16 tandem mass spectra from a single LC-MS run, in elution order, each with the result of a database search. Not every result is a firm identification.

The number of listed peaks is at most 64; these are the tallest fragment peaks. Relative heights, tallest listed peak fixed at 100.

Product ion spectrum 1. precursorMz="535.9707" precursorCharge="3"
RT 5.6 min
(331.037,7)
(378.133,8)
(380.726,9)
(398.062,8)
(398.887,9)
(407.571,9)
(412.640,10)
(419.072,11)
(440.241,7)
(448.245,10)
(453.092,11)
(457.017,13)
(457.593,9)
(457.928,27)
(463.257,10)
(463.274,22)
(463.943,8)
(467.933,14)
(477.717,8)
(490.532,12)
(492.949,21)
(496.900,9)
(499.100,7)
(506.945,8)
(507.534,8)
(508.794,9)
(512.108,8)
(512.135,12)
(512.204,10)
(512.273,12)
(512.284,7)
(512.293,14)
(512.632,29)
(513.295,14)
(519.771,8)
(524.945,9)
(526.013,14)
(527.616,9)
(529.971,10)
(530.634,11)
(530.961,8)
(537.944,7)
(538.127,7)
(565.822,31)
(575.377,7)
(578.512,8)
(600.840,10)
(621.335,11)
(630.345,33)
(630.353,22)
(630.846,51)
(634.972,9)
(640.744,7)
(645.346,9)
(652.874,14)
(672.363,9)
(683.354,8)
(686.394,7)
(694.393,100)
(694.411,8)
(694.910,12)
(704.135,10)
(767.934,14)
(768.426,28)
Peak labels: y9^2+ at 565.822, y10^2+ at 630.345, y11^2+ at 694.393, y12^3+ at 512.284, b6^2+ at 380.726, y10-H2O^2+ at 621.335
ID: AFKEKRPPRYKGE
Confidence in the match: strong
Also possible: none
PTMs: none
Molecular formula: C73H116N22O19
Monoisotopic mass: 1604.8787 Da
Backbone bonds with an ion: 5 of 12

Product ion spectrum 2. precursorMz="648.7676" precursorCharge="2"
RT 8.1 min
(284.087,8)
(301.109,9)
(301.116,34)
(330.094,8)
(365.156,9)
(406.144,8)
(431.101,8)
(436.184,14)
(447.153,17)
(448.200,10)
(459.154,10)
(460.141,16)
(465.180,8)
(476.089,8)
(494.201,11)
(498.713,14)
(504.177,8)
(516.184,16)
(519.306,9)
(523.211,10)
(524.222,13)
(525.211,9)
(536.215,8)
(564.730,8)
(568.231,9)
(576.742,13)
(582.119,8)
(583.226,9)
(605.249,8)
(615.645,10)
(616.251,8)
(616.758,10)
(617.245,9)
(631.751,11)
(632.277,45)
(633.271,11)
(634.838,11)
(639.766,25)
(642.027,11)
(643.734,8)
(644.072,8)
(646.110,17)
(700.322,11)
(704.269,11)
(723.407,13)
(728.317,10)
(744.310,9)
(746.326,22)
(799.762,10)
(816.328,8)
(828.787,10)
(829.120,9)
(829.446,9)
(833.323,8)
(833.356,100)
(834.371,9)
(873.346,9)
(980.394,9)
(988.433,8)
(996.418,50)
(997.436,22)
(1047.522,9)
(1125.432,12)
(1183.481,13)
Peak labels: y6 at 632.277, y7 at 746.326, y8 at 833.356, y9 at 996.418, y9^2+ at 498.713, b3 at 301.116, b9^2+ at 494.201, y7-H2O at 728.317, y7-NH3^2+ at 365.156, y8-NH3 at 816.328, y11-NH3^2+ at 583.226, b3-NH3 at 284.087, b4-NH3 at 447.153, b7-H2O at 704.269, prec-H2O^2+ at 639.766
ID: NGEYSNGQHGFS
Confidence in the match: strong
Also possible: none
PTMs: none
Molecular formula: C54H73N17O21
Monoisotopic mass: 1295.5167 Da
Backbone bonds with an ion: 5 of 11

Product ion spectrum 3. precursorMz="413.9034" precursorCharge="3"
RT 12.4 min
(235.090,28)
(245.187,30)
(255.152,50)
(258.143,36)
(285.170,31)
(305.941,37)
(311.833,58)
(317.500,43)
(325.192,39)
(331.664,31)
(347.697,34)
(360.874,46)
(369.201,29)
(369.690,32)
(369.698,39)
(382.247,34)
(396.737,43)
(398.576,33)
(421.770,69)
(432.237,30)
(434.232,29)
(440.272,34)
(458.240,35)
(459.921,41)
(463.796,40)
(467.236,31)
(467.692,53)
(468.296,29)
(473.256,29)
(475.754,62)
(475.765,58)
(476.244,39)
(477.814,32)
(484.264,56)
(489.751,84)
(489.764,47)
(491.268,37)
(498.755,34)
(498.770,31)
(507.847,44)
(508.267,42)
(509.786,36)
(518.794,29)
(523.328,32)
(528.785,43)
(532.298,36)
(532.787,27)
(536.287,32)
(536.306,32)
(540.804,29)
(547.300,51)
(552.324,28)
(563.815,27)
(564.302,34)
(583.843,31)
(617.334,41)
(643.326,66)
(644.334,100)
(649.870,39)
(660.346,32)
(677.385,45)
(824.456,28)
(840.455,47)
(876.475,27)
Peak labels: y2 at 245.187, y3 at 382.247, b2 at 285.170, b3 at 432.237, b5 at 643.326, y6-NH3^2+ at 347.697, b7-H2O at 840.455, b8-NH3^2+ at 489.751
ID: QRFPNKSHLI
Confidence in the match: strong
Also possible: none
PTMs: none
Molecular formula: C56H90N18O14
Monoisotopic mass: 1238.6884 Da
Backbone bonds with an ion: 5 of 9

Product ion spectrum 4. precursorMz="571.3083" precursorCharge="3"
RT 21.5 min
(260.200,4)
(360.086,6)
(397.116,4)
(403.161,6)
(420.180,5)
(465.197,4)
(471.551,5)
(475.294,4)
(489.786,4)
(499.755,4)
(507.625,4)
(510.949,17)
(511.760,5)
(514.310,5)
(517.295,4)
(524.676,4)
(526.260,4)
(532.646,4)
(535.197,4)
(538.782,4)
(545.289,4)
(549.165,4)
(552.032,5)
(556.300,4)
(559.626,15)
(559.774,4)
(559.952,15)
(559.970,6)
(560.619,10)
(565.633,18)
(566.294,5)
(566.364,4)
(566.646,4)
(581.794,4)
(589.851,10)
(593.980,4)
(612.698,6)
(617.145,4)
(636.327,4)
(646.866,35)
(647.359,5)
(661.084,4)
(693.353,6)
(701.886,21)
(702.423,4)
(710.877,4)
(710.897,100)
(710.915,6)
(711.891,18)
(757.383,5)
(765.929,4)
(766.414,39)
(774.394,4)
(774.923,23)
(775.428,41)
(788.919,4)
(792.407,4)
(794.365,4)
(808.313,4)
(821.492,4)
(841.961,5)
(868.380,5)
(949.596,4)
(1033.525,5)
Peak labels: y2 at 260.200, y7 at 949.596, y7^2+ at 475.294, y10^2+ at 646.866, y11^2+ at 710.897, y12^2+ at 774.923, b3 at 420.180, y11-H2O^2+ at 701.886, y12-H2O^2+ at 765.929, y12-NH3^2+ at 766.414, b3-NH3 at 403.161, b12-H2O^2+ at 774.394, prec-NH3^3+ at 565.633, y12^2+ isotope at 775.428
ID: YQQDLDRELYKLK
Confidence in the match: strong
Also possible: none
PTMs: none
Molecular formula: C77H122N20O24
Monoisotopic mass: 1710.8941 Da
Backbone bonds with an ion: 5 of 12

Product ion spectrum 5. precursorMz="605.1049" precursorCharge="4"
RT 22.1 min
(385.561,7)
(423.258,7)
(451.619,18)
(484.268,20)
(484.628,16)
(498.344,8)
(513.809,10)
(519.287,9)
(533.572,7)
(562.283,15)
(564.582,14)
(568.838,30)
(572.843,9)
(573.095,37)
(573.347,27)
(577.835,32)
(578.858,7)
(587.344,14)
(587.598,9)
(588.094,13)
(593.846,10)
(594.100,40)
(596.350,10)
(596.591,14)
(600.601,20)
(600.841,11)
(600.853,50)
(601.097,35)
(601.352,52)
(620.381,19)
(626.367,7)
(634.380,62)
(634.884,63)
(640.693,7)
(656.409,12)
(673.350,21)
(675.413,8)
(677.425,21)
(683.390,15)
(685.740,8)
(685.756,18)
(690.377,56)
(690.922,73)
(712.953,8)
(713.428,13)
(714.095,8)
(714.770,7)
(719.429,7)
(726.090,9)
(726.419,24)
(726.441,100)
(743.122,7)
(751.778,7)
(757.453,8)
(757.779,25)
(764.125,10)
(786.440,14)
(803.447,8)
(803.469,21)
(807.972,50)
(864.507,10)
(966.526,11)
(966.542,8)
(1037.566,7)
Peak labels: y5 at 562.283, y6 at 690.377, y7 at 803.469, y8 at 966.526, y9 at 1037.566, y9^2+ at 519.287, y14^2+ at 803.447, y17^3+ at 640.693, y18^3+ at 683.390, y19^3+ at 726.090, y21^4+ at 587.344, b5 at 498.344, b11^2+ at 577.835, b11^3+ at 385.561, b12^2+ at 634.380, b12^3+ at 423.258, b13^2+ at 690.922, b14^2+ at 726.441, b14^3+ at 484.628, b15^2+ at 807.972, b16^2+ at 864.507, b19^3+ at 685.756, b20^3+ at 719.429, b21^3+ at 757.453, y6-NH3 at 673.350, y7-NH3 at 786.440, b11-H2O^2+ at 568.838, prec-H2O^4+ at 600.601, prec-NH3^4+ at 600.841, y21^4+ isotope at 587.598, prec-H2O^4+ isotope at 600.853, b12^2+ isotope at 634.884
ID: AGIKKKGERADLIAYLKKATNE
Confidence in the match: very strong
Also possible: none
PTMs: none
Molecular formula: C107H185N31O32
Monoisotopic mass: 2416.3802 Da
Backbone bonds with an ion: 15 of 21

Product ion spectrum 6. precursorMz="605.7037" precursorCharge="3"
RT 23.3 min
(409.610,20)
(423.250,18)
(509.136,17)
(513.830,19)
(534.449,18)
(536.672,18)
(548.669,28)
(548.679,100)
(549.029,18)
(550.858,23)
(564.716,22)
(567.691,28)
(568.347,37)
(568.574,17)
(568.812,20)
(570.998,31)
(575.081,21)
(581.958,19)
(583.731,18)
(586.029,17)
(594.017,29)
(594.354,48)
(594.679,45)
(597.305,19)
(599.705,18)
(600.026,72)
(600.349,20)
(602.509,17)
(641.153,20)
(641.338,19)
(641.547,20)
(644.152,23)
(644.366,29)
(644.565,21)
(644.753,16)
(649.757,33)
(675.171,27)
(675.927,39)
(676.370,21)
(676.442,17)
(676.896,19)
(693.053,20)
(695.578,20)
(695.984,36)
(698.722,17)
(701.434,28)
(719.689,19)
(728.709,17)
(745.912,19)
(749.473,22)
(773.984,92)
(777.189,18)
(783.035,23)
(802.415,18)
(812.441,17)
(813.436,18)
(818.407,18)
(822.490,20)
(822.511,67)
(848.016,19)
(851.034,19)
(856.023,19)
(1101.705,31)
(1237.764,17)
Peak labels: y10^2+ at 550.858, y11 at 1237.764, y12^2+ at 675.927, y14^2+ at 773.984, y15^2+ at 822.511, y15^3+ at 548.679, y16^2+ at 851.034, b8 at 802.415, prec-H2O^3+ at 599.705, prec-NH3^3+ at 600.026
ID: NGPPVIHSGIKDLKVLK
Confidence in the match: strong
Also possible: none
PTMs: none
Molecular formula: C83H143N23O22
Monoisotopic mass: 1814.0778 Da
Backbone bonds with an ion: 7 of 16

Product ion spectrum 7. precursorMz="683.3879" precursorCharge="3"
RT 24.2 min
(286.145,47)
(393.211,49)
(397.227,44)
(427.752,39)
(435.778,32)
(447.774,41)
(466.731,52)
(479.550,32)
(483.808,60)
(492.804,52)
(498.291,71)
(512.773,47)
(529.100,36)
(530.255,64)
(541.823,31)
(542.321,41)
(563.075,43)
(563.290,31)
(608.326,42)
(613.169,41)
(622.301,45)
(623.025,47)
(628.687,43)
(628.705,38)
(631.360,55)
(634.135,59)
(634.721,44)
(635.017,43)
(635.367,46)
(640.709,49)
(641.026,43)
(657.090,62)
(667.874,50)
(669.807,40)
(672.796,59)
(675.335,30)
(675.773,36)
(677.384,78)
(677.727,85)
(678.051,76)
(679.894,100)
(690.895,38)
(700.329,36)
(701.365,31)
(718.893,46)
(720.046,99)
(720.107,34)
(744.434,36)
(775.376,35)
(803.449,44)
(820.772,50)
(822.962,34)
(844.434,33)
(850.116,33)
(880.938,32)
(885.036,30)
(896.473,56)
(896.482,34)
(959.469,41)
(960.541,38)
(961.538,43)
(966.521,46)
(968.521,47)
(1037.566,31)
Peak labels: y7 at 803.449, y8 at 966.521, y9 at 1037.566, y16^2+ at 896.482, y17^2+ at 960.541, b7^2+ at 393.211, b10^2+ at 541.823, b12^2+ at 679.894, b16-H2O^2+ at 885.036, prec-H2O^3+ at 677.384, b10^2+ isotope at 542.321
ID: KKGERADLIAYLKKATNE
Confidence in the match: strong
Also possible: none
PTMs: none
Molecular formula: C90H154N26O28
Monoisotopic mass: 2047.1426 Da
Backbone bonds with an ion: 7 of 17

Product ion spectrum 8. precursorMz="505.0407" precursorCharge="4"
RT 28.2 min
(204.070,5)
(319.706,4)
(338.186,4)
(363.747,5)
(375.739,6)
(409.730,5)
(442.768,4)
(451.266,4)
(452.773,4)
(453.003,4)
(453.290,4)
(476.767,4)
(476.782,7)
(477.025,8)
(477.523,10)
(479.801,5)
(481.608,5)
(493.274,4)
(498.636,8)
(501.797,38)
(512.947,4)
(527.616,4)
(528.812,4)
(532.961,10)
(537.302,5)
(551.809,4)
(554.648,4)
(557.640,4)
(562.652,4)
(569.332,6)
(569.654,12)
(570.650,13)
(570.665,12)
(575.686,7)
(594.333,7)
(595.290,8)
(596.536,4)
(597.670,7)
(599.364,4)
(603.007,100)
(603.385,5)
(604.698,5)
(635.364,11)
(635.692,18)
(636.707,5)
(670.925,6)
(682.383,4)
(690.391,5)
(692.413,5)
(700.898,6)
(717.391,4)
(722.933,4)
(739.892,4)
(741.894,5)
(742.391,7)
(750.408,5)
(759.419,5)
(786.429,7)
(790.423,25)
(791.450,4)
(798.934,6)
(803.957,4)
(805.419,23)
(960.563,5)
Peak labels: y6 at 692.413, y9^2+ at 501.797, y13^2+ at 750.408, y14^2+ at 798.934, y14^3+ at 532.961, y15^3+ at 570.650, y16^3+ at 603.007, y17^3+ at 635.364, y17^4+ at 476.767, y13-NH3^2+ at 741.894, y14-NH3^2+ at 790.423, int PLPPRE at 690.391, y13-NH3^2+ isotope at 742.391
ID: LPPLPPREDGPRVARFVT
Confidence in the match: strong
Also possible: none
PTMs: none
Molecular formula: C92H149N27O24
Monoisotopic mass: 2016.1269 Da
Backbone bonds with an ion: 7 of 17

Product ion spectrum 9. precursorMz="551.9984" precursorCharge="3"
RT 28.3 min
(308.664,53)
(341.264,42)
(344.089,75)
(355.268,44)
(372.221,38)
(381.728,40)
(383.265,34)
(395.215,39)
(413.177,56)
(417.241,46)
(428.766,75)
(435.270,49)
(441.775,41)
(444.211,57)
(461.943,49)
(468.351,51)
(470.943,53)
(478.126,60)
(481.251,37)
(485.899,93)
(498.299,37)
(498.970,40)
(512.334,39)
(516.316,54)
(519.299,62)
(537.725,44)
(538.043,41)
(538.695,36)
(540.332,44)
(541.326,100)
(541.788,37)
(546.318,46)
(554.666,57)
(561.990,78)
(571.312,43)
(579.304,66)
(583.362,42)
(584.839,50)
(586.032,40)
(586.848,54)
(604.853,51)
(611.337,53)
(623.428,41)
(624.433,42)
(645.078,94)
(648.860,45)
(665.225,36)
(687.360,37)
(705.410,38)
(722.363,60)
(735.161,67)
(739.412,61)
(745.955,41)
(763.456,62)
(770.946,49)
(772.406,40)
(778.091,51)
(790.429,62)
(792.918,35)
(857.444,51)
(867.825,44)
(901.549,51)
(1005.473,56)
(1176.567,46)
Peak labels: y5 at 623.428, b5 at 540.332, b7 at 790.429, b11^2+ at 648.860, b12^2+ at 705.410, b7-H2O at 772.406, a3 at 341.264, a5 at 512.334, prec-NH3^3+ at 546.318
ID: RVLNGYSLQHKLLL
Confidence in the match: strong
Also possible: none
PTMs: none
Molecular formula: C76H128N22O19
Monoisotopic mass: 1652.9726 Da
Backbone bonds with an ion: 5 of 13

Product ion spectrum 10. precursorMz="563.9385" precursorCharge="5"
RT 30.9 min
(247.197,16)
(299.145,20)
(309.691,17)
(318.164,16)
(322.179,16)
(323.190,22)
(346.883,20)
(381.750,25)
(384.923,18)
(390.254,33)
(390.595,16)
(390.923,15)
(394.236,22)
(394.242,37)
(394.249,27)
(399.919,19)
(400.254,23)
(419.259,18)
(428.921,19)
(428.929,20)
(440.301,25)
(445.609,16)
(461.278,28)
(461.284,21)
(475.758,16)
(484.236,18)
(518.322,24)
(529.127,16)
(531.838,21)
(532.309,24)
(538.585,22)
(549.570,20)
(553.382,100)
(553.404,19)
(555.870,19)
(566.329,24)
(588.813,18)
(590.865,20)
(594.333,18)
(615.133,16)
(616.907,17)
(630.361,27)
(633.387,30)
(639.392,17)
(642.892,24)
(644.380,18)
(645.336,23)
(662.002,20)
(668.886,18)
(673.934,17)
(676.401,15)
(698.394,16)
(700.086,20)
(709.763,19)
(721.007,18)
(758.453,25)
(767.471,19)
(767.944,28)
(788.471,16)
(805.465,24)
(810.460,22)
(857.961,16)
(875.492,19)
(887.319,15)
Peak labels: y11^2+ at 668.886, y14^2+ at 810.460, b4 at 440.301, b5 at 553.382, b14^3+ at 532.309, b11-H2O^2+ at 633.387, b16-NH3^2+ at 875.492
ID: RVLAIHKQHLSPVDTAYFRKPLLL
Confidence in the match: weak
Also possible: none

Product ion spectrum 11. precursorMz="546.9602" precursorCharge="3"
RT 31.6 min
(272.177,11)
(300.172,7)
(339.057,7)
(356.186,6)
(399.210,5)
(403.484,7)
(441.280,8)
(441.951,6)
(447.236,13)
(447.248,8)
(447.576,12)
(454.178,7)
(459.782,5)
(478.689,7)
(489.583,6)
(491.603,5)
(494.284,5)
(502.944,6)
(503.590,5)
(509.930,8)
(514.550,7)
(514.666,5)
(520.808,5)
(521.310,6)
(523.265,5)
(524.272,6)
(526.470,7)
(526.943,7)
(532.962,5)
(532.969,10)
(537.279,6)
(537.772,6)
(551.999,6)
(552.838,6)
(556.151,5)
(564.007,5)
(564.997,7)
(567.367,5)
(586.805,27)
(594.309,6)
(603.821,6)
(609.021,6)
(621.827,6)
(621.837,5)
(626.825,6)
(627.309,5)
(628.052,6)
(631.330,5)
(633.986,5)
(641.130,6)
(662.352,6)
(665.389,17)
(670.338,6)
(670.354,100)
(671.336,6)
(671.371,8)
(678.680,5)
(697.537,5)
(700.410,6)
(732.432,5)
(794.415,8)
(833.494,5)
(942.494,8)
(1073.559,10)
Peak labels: y5 at 665.389, y10^2+ at 621.827, y11^2+ at 670.354, y11^3+ at 447.236, b2 at 300.172, a2 at 272.177, int PAVM at 399.210
ID: IWPAVMFEPQRKH
Confidence in the match: strong
Also possible: none
PTMs: none
Molecular formula: C77H115N21O17S
Monoisotopic mass: 1637.8501 Da
Backbone bonds with an ion: 3 of 12

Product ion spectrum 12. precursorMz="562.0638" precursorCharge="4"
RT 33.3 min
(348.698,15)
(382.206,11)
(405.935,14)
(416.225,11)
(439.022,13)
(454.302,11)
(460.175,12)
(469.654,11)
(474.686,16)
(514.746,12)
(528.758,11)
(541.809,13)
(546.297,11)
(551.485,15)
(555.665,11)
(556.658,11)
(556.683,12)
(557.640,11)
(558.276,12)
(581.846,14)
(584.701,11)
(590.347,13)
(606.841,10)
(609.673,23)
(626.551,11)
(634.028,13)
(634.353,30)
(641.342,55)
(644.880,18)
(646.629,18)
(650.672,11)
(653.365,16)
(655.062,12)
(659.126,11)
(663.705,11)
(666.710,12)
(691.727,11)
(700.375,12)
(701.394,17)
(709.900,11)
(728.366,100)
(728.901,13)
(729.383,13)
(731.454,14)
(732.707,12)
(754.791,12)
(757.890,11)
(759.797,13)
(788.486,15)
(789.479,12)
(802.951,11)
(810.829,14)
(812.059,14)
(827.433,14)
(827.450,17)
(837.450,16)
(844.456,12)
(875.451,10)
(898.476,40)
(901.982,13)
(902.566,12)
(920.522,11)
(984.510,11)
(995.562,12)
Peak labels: y13^2+ at 709.900, y15^2+ at 802.951, b6 at 641.342, b7 at 728.366, b8 at 827.433, b9 at 898.476, b15^2+ at 837.450, b20^3+ at 700.375, y13-NH3^2+ at 701.394
ID: GIQRADSVAWNPHKLLAAGLQ
Confidence in the match: strong
Also possible: none
PTMs: none
Molecular formula: C100H161N31O28
Monoisotopic mass: 2244.2127 Da
Backbone bonds with an ion: 6 of 20

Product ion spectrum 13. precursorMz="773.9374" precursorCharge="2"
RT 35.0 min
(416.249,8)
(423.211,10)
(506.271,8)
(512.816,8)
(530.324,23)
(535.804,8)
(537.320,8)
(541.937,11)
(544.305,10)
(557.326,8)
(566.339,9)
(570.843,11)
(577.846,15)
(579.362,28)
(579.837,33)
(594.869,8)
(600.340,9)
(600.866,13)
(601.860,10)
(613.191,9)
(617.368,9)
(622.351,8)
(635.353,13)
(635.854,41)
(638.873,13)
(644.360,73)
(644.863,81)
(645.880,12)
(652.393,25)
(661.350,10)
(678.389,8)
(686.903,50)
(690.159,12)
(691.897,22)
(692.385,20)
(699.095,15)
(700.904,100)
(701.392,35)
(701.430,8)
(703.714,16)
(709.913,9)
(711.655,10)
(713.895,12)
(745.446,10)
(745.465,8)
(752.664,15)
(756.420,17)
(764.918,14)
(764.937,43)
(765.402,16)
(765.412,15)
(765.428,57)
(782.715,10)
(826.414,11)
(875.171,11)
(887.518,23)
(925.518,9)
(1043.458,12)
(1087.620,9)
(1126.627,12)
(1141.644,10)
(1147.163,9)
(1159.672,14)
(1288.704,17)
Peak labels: y11^2+ at 652.393, y12^2+ at 709.913, b7 at 887.518, b9 at 1087.620, b10^2+ at 579.837, b11^2+ at 644.360, b12^2+ at 700.904, y12-NH3^2+ at 701.392, b9-NH3^2+ at 535.804, b10-NH3 at 1141.644, b11-H2O^2+ at 635.353, b11-NH3^2+ at 635.854, b12-H2O^2+ at 691.897, b12-NH3^2+ at 692.385, prec-H2O^2+ at 764.937, prec-NH3^2+ at 765.428, b11^2+ isotope at 644.863
ID: QDIRKFVSLAELQ
Confidence in the match: very strong
Also possible: none
PTMs: none
Molecular formula: C69H115N19O21
Monoisotopic mass: 1545.8515 Da
Backbone bonds with an ion: 7 of 12

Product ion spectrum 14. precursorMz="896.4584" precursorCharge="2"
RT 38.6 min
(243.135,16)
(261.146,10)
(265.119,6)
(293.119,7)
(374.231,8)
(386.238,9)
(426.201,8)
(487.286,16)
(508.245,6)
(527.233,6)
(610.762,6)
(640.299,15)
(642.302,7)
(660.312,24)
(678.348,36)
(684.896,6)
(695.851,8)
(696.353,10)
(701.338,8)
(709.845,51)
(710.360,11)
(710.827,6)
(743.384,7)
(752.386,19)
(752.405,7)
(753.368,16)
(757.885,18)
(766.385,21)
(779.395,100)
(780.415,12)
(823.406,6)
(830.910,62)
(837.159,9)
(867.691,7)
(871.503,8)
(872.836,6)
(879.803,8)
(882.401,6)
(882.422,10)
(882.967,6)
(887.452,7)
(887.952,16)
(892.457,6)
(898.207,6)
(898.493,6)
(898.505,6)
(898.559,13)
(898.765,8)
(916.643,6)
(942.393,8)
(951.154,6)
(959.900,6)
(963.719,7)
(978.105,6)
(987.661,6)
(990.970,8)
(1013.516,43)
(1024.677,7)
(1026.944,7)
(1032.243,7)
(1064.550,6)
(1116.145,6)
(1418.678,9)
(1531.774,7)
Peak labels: y2 at 261.146, y3 at 374.231, y9 at 1013.516, b4 at 508.245, b6 at 678.348, b7 at 779.395, b12^2+ at 660.312, b13 at 1418.678, b13^2+ at 709.845, b14 at 1531.774, b14^2+ at 766.385, b15^2+ at 830.910, y2-H2O at 243.135, b13-NH3^2+ at 701.338, b14-NH3^2+ at 757.885, a2 at 265.119, prec-H2O^2+ at 887.452, prec-NH3^2+ at 887.952, int KSGL at 386.238, int PNDV at 426.201, int PNDVDV at 640.299
ID: YEKSGLTPNDVDVIEL
Confidence in the match: strong
Also possible: none
PTMs: none
Molecular formula: C79H126N18O29
Monoisotopic mass: 1790.8938 Da
Backbone bonds with an ion: 7 of 15

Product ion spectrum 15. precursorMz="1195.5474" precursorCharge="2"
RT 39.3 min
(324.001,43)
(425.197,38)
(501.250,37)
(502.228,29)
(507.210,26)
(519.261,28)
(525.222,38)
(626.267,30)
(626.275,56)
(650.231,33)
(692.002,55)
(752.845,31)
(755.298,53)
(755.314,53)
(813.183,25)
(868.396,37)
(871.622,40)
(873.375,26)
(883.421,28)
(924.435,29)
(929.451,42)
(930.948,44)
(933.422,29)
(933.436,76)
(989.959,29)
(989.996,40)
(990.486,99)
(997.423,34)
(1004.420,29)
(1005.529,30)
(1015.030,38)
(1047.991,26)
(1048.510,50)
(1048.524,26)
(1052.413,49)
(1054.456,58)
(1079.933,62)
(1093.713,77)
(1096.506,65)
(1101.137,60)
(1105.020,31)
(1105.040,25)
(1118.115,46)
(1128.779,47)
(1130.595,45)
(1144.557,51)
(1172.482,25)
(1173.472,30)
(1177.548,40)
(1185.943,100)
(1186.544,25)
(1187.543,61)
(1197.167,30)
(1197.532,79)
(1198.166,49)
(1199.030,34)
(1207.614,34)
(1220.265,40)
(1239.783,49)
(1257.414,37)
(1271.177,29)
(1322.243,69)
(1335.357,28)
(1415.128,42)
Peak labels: y4 at 525.222, y5 at 626.267, y6 at 755.314, y7 at 868.396, y8 at 997.423, y9 at 1054.456, b5 at 519.261, b17^2+ at 933.436, b18^2+ at 989.996, b20^2+ at 1105.020, y4-H2O at 507.210, b5-H2O at 501.250, b5-NH3 at 502.228, b14-H2O^2+ at 752.845, b17-H2O^2+ at 924.435, b20-NH3^2+ at 1096.506, prec-H2O^2+ at 1186.544
ID: FSVNASSERLNMGEIETLDDY
Confidence in the match: strong
Also possible: none
PTMs: none
Molecular formula: C101H156N26O39S
Monoisotopic mass: 2389.0744 Da
Backbone bonds with an ion: 9 of 20

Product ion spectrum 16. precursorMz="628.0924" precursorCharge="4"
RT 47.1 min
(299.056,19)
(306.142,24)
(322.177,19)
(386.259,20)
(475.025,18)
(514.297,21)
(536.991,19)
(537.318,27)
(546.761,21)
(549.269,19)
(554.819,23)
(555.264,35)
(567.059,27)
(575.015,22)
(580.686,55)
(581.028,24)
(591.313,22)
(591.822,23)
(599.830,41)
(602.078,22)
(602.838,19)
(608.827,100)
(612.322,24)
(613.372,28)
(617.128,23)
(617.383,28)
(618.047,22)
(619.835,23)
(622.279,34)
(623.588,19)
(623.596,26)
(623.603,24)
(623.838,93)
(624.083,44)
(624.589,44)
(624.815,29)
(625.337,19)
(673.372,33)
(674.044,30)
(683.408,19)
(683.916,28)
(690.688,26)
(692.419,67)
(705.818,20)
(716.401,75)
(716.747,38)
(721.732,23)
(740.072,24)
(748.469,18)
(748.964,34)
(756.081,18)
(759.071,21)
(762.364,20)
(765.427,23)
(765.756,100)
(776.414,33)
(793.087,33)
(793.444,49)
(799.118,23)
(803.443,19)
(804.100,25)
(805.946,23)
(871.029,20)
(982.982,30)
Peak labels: y7^2+ at 386.259, y13^2+ at 692.419, y14^2+ at 748.964, y16^3+ at 580.686, y19^3+ at 716.401, y20^3+ at 765.427, y21^3+ at 799.118, prec-H2O^4+ at 623.588, prec-NH3^4+ at 623.838, prec-NH3^4+ isotope at 624.083
ID: NTFEFMDKLGENLKAKLAQAKL
Confidence in the match: strong
Also possible: none
PTMs: none
Molecular formula: C113H185N29O33S
Monoisotopic mass: 2508.3410 Da
Backbone bonds with an ion: 7 of 21

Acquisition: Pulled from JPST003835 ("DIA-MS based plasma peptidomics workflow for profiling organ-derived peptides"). The sample comes from Mus musculus. Sample details: material: liver; extract: endogenous peptide extract. The peptides went into the measurement without being digested by a protease. Note that the instrument was timsTOF HT.